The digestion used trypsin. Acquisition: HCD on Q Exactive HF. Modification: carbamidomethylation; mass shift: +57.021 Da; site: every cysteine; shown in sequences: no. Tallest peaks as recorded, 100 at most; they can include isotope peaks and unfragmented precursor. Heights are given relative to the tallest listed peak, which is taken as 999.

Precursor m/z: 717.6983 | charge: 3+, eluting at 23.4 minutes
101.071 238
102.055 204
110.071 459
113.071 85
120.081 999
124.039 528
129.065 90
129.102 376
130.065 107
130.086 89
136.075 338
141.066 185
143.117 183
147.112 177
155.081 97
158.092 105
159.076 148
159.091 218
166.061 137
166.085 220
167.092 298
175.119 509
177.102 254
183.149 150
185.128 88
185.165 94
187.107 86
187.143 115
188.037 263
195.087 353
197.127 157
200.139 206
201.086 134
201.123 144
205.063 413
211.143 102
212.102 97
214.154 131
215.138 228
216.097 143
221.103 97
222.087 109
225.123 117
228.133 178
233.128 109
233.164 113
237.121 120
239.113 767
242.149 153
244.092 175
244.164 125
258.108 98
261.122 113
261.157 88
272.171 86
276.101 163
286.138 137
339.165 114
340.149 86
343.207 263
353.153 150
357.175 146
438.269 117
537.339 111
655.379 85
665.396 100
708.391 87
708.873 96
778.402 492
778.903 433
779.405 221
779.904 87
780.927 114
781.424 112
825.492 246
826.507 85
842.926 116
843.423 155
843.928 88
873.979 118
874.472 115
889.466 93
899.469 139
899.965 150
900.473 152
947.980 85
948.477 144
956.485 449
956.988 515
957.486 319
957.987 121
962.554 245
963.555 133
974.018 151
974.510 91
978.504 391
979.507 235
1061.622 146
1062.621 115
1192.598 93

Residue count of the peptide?
20 residues.

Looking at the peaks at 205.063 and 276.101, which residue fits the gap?
The match is alanine (A): gap 71.038, residue mass 71.037.

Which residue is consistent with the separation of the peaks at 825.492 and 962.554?
The separation is 137.062, consistent with histidine (H) at residue mass 137.059.

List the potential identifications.
GM(ox)AESVEQEIVHGLQALPAR (99%)

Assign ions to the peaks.
175.119 y1, 343.207 y3, 655.379 y6, 825.492 y8, 962.554 y9, 1061.622 y10, 780.927 y14^2, 873.979 y16^2, 974.018 y18^2, 205.063 b2, 276.101 b3, 158.092 y1-NH3, 141.066 b2-CH4SO, 212.102 b3-CH4SO, 101.071 immonium Q, 102.055 immonium E, 110.071 immonium H, 781.424 y14^2 13C, 963.555 y9 13C, 1062.621 y10 13C

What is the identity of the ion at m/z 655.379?
That's y6 at m/z 655.379, in other words the last 6 residues (QALPAR), charge 1+.

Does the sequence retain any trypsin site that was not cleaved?
Zero missed sites.

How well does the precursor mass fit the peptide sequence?
The error is -2.8 ppm, given a calculated m/z of 717.7003.